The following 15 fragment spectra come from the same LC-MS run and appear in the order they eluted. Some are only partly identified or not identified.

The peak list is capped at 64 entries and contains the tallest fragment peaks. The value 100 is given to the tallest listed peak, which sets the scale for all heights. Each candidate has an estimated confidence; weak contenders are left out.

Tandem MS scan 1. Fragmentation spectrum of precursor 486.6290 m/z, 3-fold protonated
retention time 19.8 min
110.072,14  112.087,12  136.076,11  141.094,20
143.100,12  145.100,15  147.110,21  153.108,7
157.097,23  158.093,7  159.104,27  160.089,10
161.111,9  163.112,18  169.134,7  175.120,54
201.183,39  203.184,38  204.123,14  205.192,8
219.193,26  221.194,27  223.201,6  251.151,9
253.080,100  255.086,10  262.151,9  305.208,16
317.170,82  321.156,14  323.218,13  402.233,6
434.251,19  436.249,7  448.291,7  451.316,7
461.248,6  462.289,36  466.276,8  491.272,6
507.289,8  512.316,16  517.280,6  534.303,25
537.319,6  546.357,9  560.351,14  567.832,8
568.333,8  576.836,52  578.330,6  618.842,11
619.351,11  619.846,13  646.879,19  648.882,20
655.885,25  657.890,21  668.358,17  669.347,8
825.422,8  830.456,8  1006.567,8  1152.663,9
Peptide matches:
- (+304.21)-EGK(+304.21)PVYR picked at isotope +1, 95%
Fragment annotation:
- y1, 175.120
- b3 2+, 462.289
- y4, 534.303
- b1, 434.251
- y6 2+, 512.316
- y2-NH3, 321.156
- b5 2+, 560.351
- imm(R-NH3), 112.087
- imm(Y), 136.076
- y1-NH3, 158.093
- y4-NH3, 517.280
- b2, 491.272

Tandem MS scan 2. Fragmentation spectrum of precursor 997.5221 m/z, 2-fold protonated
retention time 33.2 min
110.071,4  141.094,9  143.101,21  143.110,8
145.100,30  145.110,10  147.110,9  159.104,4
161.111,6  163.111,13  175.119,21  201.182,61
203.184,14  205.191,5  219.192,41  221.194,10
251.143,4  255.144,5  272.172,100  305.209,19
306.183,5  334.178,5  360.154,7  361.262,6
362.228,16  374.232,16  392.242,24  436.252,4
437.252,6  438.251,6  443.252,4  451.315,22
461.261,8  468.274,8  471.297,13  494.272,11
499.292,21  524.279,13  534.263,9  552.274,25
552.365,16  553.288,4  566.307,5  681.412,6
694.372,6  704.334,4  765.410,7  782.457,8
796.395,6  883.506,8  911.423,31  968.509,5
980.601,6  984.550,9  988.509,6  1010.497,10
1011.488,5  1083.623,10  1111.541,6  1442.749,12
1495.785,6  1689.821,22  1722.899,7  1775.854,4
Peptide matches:
- (+304.21)-SC(+57.02)PFDVTTTETK(+304.21), 99%
Fragment annotation:
- b5, 911.423
- b2, 552.274
- b1, 392.242
- y1, 451.315
- y2, 552.365
- a2, 524.279
- y10, 1442.749
- b6, 1010.497
- y7, 1083.623
- b2-H2O, 534.263
- y6, 984.550
- y5, 883.506
- y4, 782.457
- int PFD, 360.154
- precursor-H2O 2+, 988.509
- b4, 796.395
- y3, 681.412
- b7, 1111.541

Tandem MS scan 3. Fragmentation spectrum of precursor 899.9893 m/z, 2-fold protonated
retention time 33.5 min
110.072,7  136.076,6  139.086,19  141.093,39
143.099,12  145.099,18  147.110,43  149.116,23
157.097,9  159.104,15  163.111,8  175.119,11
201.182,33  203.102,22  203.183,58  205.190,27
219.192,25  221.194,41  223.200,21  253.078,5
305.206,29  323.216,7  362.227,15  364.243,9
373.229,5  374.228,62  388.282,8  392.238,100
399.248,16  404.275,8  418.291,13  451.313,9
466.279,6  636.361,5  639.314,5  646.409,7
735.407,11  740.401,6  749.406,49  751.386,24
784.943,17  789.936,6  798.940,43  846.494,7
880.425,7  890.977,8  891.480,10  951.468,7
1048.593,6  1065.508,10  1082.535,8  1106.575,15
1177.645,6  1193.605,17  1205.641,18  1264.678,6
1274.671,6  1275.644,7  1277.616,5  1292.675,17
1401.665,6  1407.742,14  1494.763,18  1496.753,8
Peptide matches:
- (+304.21)-SPFDEANK(+304.21)VPS, 99%
Fragment annotation:
- b1, 392.238
- b8 2+, 749.406
- b9 2+, 798.940
- b4, 751.386
- y2, 203.102
- y9-H2O, 1292.675
- y10, 1407.742
- b7, 1065.508
- precursor-NH3 2+, 891.480
- a1, 364.243
- precursor-H2O 2+, 890.977
- b5, 880.425
- b6, 951.468
- y7, 1048.593
- b8-H2O 2+, 740.401
- b9-H2O 2+, 789.936
- b3, 636.361

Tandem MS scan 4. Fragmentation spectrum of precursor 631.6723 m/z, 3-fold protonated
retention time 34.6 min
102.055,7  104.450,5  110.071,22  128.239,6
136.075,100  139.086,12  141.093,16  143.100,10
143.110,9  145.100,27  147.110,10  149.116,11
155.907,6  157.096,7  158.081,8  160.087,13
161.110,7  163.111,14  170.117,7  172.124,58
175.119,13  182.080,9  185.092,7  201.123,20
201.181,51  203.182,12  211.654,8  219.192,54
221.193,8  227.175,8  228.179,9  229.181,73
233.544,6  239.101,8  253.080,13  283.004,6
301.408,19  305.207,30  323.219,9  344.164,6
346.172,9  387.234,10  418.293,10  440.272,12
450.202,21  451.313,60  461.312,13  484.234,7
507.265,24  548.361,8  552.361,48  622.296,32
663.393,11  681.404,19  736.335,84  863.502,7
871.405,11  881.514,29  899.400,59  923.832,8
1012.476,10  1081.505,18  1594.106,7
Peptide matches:
- (+304.21)-SDN(+0.98)NYISLETK(+304.21), 95%
Fragment annotation:
- imm(Y), 136.075
- b4, 736.335
- y1, 451.313
- b5, 899.400
- y2, 552.361
- b3, 622.296
- intact tag, 305.207
- y5, 881.514
- b2, 507.265
- int IS, 201.123
- y3, 681.404
- b7-H2O, 1081.505
- a5, 871.405
- y3-H2O, 663.393
- b6, 1012.476
- y5-H2O, 863.502
- imm(E), 102.055

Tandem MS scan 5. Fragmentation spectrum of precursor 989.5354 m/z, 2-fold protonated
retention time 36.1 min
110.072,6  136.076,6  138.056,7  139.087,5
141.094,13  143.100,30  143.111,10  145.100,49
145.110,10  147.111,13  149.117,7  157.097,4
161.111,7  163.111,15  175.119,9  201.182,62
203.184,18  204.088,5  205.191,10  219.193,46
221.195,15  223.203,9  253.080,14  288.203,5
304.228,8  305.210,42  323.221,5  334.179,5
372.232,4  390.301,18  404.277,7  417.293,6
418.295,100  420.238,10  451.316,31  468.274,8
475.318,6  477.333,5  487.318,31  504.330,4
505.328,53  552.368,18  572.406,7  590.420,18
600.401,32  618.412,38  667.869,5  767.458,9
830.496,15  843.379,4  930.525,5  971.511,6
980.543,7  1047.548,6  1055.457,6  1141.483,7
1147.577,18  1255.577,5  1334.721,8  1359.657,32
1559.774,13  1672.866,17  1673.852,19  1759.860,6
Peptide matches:
- (+304.21)-ISLPDGC(+57.02)YSQTK(+304.21) picked at isotope +1, 99%
Fragment annotation:
- b1, 418.295
- b2, 505.328
- b3, 618.412
- y9, 1359.657
- b3-H2O, 600.401
- y1, 451.316
- b2-H2O, 487.318
- y7, 1147.577
- a1, 390.301
- y2, 552.368
- a3, 590.420
- b5, 830.496
- y11, 1559.774
- y4, 767.458
- imm(Y), 136.076
- b7, 1047.548
- a2, 477.333
- y5, 930.525

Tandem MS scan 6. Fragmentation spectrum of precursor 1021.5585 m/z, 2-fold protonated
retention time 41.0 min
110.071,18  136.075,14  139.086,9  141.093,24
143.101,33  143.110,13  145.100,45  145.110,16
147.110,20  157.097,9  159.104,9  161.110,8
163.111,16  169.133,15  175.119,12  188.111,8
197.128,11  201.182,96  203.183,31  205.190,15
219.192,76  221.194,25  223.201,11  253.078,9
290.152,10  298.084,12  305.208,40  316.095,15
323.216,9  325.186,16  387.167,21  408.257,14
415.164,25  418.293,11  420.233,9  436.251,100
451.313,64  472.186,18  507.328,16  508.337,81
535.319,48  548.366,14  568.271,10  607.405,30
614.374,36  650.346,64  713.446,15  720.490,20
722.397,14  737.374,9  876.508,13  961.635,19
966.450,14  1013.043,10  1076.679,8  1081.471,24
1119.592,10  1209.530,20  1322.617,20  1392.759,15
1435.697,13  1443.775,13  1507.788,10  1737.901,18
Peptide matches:
- (+304.21)-MVN(+0.98)SNDDAGLLVGK(+304.21), 99%
Fragment annotation:
- b1, 436.251
- y2, 508.337
- y1, 451.313
- b3, 650.346
- b2, 535.319
- intact tag, 305.208
- y3, 607.405
- b7, 1081.471
- b10, 1322.617
- b9, 1209.530
- y4, 720.490
- y7, 961.635
- a2, 507.328
- y11, 1392.759
- a1, 408.257
- b6, 966.450
- b11, 1435.697
- y12, 1507.788
- precursor-NH3 2+, 1013.043
- int VG, 157.097
- b4, 737.374

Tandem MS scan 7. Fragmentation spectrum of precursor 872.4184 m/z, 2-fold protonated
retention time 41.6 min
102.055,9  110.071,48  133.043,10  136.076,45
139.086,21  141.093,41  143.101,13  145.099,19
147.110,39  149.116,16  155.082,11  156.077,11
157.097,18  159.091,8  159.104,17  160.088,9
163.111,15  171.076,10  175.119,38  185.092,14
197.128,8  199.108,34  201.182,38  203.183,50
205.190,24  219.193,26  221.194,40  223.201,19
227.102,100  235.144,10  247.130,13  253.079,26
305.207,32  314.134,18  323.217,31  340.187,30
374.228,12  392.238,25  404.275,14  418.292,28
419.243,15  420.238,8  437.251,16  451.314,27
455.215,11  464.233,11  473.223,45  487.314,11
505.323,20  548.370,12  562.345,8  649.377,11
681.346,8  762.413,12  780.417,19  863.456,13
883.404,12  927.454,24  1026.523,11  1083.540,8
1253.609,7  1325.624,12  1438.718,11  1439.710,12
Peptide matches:
- (+304.21)-SIGSMM(+15.99)VGTSPELD, 99%
Fragment annotation:
- y4, 473.223
- b1, 392.238
- b6, 927.454
- b2, 505.323
- b5, 780.417
- y2, 247.130
- b6-CH4SO, 863.456
- b5-H2O, 762.413
- y4-H2O, 455.215
- b7, 1026.523
- b4, 649.377
- b2-H2O, 487.314
- imm(E), 102.055
- b8, 1083.540
- b3, 562.345
- b10-H2O, 1253.609

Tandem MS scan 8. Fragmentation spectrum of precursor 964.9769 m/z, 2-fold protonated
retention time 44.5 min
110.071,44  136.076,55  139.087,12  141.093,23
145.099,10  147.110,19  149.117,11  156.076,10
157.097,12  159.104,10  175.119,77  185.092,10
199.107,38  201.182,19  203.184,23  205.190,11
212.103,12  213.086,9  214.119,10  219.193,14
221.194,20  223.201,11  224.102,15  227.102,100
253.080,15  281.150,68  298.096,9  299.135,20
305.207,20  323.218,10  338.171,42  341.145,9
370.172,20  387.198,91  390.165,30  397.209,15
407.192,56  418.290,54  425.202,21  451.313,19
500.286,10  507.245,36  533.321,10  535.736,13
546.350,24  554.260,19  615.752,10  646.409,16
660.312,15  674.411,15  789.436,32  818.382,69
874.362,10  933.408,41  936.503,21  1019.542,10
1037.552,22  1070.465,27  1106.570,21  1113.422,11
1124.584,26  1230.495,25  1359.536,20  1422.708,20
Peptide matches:
- (+304.21)-IQQDFTSPSNPEYV, 99%
Fragment annotation:
- y2, 281.150
- imm(Y), 136.076
- b1, 418.290
- y4, 507.245
- b4, 789.436
- int PEY, 390.165
- b7, 1124.584
- b2, 546.350
- b6, 1037.552
- b7-H2O, 1106.570
- b5, 936.503
- int PSN, 299.135
- b10, 1422.708
- a3, 646.409
- b3, 674.411
- b6-H2O, 1019.542
- int NPE, 341.145

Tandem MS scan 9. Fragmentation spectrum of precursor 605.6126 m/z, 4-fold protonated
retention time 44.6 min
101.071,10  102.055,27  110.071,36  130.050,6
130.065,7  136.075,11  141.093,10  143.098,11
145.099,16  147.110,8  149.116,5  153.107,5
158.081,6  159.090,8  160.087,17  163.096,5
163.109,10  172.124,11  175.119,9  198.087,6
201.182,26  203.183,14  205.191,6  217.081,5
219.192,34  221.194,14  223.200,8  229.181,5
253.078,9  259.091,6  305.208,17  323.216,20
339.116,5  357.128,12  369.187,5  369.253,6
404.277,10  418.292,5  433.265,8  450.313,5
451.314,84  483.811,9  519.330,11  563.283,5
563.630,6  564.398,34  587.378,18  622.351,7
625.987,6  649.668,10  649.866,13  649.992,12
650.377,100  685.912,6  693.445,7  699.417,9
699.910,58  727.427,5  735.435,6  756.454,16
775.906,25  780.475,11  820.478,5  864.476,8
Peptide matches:
- (+304.21)-K(+304.21)TQAFDVIQSELK(+304.21), 99%
Fragment annotation:
- b6 2+, 650.377
- y1, 451.314
- b7 2+, 699.910
- y2, 564.398
- imm(E), 102.055
- b8 2+, 756.454
- y4, 780.475
- b4 2+, 519.330
- imm(Q), 101.071
- b3 2+, 483.811
- y3, 693.445
- b1 2+, 369.253
- b9 2+, 820.478

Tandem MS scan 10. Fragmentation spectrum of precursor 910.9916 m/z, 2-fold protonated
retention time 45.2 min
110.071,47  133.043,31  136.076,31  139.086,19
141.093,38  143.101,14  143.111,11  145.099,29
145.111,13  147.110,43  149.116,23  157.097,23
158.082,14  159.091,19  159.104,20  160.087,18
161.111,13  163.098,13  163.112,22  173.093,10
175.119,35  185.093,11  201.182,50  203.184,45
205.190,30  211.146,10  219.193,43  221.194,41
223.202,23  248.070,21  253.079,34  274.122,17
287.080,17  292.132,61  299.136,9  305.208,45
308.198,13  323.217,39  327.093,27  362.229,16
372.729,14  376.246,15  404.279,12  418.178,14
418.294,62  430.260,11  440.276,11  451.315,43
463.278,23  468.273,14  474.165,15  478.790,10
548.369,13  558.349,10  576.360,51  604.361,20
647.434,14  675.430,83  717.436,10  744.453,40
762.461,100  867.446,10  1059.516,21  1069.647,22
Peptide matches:
- (+304.21)-GTLVSPPISGTAGSC(+57.02)L, 85%
Fragment annotation:
- b5, 762.461
- b4, 675.430
- y2, 292.132
- b3, 576.360
- intact tag, 305.208
- b5-H2O, 744.453
- imm(C(cam)), 133.043
- b2, 463.278
- b8, 1069.647
- y11, 1059.516
- y2-H2O, 274.122
- b1, 362.229
- y4-H2O, 418.178
- a4, 647.434
- a3, 548.369
- b3-H2O, 558.349

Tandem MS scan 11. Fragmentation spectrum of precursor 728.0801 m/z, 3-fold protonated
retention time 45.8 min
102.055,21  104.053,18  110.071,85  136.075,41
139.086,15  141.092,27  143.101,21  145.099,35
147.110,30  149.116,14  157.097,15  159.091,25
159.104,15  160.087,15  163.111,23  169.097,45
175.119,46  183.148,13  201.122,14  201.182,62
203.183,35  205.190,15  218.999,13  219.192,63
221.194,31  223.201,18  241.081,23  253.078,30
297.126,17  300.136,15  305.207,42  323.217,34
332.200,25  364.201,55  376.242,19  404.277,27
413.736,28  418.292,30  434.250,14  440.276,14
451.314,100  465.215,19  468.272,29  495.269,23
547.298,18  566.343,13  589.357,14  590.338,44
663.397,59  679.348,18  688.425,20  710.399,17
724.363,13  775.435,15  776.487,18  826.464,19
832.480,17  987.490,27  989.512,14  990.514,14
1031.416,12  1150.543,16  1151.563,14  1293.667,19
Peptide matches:
- (+304.21)-VANVSGFEAGGILPDK(+304.21), 99%
Fragment annotation:
- y1, 451.314
- y3, 663.397
- b1, 404.277
- y3 2+, 332.200
- imm(E), 102.055
- b4, 688.425
- b11, 1293.667
- y4, 776.487
- b6, 832.480
- b3, 589.357
- y2, 566.343

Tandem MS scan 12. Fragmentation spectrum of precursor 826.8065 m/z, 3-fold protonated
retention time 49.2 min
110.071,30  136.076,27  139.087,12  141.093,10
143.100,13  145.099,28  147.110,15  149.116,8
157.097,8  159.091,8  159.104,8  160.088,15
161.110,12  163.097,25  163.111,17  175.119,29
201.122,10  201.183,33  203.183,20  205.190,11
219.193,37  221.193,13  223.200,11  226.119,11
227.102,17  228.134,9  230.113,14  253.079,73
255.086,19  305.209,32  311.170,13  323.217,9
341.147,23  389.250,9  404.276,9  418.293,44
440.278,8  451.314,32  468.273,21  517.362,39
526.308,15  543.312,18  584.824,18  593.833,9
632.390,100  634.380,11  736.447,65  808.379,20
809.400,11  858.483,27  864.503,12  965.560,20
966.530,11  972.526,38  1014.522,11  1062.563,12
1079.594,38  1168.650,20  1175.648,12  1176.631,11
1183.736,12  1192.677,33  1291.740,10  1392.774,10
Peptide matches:
- (+304.21)-LVDPENLTVLNTQPIHTIR picked at isotope +1, 99%
Fragment annotation:
- b3, 632.390
- y6, 736.447
- b1, 418.293
- b2, 517.362
- b6, 972.526
- y9, 1079.594
- y10, 1192.677
- imm(H), 110.071
- y1, 175.119
- b5, 858.483
- int PEN, 341.147
- y8, 965.560
- b8-H2O, 1168.650
- int PE, 227.102
- y4, 526.308
- int TQ, 230.113
- y9-NH3, 1062.563
- y10-NH3, 1175.648
- y7, 864.503
- int QP, 226.119
- y12, 1392.774
- y11, 1291.740
- int TV, 201.122
- int NL, 228.134
- y3, 389.250

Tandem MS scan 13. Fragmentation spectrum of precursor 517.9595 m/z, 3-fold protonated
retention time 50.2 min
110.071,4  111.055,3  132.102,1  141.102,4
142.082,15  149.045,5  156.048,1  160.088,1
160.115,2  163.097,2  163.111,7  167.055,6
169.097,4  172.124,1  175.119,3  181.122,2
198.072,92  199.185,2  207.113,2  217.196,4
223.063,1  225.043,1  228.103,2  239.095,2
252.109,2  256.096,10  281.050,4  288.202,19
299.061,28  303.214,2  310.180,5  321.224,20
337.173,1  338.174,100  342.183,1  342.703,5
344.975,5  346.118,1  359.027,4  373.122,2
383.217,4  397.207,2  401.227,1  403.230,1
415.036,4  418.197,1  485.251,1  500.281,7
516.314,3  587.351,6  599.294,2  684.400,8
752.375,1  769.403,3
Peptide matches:
- SFLHNLGVPALDIR, 90%
Fragment annotation:
- y2, 288.202
- y6, 684.400
- y5, 587.351
- y6 2+, 342.703
- imm(H), 110.071
- b7, 769.403
- y4, 516.314
- y1, 175.119
- b5, 599.294
- a2, 207.113
- y3, 403.230
- b4, 485.251
- b7-NH3, 752.375

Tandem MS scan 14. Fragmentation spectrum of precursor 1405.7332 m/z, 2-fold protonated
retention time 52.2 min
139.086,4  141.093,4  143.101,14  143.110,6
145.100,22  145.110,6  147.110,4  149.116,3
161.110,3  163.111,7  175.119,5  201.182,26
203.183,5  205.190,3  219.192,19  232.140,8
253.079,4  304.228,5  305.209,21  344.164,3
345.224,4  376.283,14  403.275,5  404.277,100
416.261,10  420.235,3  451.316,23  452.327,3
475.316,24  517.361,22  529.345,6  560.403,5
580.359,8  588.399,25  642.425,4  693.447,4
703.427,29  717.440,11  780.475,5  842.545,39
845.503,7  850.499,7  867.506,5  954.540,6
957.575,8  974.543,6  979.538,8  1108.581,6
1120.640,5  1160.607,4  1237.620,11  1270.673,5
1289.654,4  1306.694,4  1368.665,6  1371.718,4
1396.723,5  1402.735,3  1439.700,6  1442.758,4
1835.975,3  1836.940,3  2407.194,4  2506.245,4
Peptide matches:
- (+304.21)-VIAEQEGEEITGEYN(+0.98)TVIIAIGR picked at isotope +1, 70%
Fragment annotation:
- b1, 404.277
- y8, 842.545
- b3, 588.399
- b2, 517.361
- a1, 376.283
- b4, 717.440
- y4, 416.261
- y9, 957.575
- y2, 232.140
- b5, 845.503
- y5, 529.345
- b6, 974.543
- y1, 175.119
- precursor-NH3 2+, 1396.723
- y10, 1120.640
- a3, 560.403
- b9, 1289.654
- y12, 1306.694
- y6, 642.425
- y3, 345.224
- b8, 1160.607
- b10, 1402.735

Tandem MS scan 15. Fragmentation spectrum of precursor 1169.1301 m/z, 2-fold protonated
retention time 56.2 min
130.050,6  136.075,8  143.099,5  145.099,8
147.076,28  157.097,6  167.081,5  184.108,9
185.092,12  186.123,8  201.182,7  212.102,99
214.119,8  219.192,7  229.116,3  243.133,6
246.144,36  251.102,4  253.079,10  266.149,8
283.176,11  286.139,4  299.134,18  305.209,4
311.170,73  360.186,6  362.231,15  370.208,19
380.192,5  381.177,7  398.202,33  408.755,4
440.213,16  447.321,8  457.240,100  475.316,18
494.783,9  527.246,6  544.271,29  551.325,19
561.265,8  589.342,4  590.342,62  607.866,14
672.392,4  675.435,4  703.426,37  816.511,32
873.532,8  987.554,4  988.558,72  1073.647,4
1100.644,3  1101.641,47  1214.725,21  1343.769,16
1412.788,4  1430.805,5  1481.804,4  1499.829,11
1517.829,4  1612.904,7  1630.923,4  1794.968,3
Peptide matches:
- (+304.21)-GIDILGDIIESSLYSPNVQ, 99%
Fragment annotation:
- y4, 457.240
- int PN, 212.102
- int PNV, 311.170
- b7, 988.558
- b3, 590.342
- b8, 1101.641
- b4, 703.426
- y2, 246.144
- int SPNV, 398.202
- b5, 816.511
- y5, 544.271
- y1, 147.076
- b9, 1214.725
- b2, 475.316
- int SPN, 299.134
- b10, 1343.769
- y4-NH3, 440.213
- b1, 362.231
- int SP, 185.092
- b12-H2O, 1499.829
- int PN-CO, 184.108
- int NV-CO, 186.123
- b6, 873.532
- imm(Y), 136.075
- int NV, 214.119
- a2, 447.321
- b13-H2O, 1612.904
- y1-NH3, 130.050
- y5-NH3, 527.246
- y3, 360.186
- int SP-CO, 157.097
- int IE, 243.133
- int SP-H2O, 167.081
- b11, 1430.805
- intact tag, 305.209
- b12, 1517.829
- a4, 675.435
- a8, 1073.647
- int YS, 251.102
- b13, 1630.923
- b11-H2O, 1412.788
- int LGD, 286.139
- y2-NH3, 229.116

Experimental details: The sample was prepared from Penaeus vannamei. Shrimp (Penaeus vannamei) were injected with dsRNA against interferon regulatory factor (PvIRF) or control EGFP dsRNA, then infected with white spot syndrome virus 12 h later. Hepatopancreas was collected 12 h after infection, pooled into three subgroups per group, and profiled by iTRAQ quantitative proteomics. Conditions of this sample: material: hepatopancreas; treatment: white spot syndrome virus infection; time: 12 h post infection. The peptides result from digestion with trypsin. The spectra were recorded on Q Exactive HF.